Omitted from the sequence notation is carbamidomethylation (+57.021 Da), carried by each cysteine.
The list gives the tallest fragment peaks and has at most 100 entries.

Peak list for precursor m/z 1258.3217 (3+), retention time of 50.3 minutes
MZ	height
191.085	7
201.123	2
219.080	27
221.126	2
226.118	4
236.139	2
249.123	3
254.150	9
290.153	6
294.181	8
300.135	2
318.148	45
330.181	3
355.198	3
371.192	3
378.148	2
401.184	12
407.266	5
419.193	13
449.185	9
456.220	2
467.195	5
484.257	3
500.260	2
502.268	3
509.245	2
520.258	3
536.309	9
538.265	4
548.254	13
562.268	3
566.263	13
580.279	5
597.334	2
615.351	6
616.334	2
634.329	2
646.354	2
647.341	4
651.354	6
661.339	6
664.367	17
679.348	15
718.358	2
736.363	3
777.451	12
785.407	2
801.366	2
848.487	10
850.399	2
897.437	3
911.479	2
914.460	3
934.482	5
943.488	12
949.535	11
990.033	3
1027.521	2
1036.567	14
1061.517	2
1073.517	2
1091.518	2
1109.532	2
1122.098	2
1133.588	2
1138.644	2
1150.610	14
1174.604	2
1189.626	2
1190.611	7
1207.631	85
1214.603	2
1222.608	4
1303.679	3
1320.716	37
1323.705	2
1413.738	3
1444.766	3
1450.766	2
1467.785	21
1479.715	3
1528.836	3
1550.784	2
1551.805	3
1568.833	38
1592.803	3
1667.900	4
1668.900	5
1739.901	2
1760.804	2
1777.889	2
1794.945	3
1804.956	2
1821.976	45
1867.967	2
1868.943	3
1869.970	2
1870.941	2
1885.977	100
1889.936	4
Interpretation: [Carbamyl]-PNNVKTAVCDIPPRGLKMAVTFIGNSTAIQELFK (very likely)
Theoretical neutral mass: 3771.9804 Da
Bond coverage: 15 of 33
Protein: Tubulin beta chain (TUBB, P07437)
Neutral mass: 3771.943 Da
Peaks accounted for: y11 1207.631, y14 1568.833, y12 1320.716, y13 1467.785, y5 664.367, b6-H2O 679.348, y9 1036.567, y10 1150.610, y6 777.451, y8 949.535, y7 848.487, y4 536.309, y2 294.181, y11-NH3 1190.611, y3 407.266, y15 13C 1668.900, y5-NH3 647.341, y15 1667.900, y12-NH3 1303.679, y14-NH3 1551.805, internal IQE 371.192, y26-H2O++ 1444.766, internal TF 249.123, internal VT 201.123, y11-H2O 1189.626, y5-H2O 646.354, y17 1869.970, y10-NH3 1133.588, y13-NH3 1450.766, internal TF-CO 221.126

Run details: Origin (species): Homo sapiens. Experimental condition: run type: fraction series; material: cell lysate tryptic digest; method: 2D SCX-RP UHPLC-MS/MS, short gradients; fraction: SCX 20 mM salt step. MS2 fragmentation method: HCD.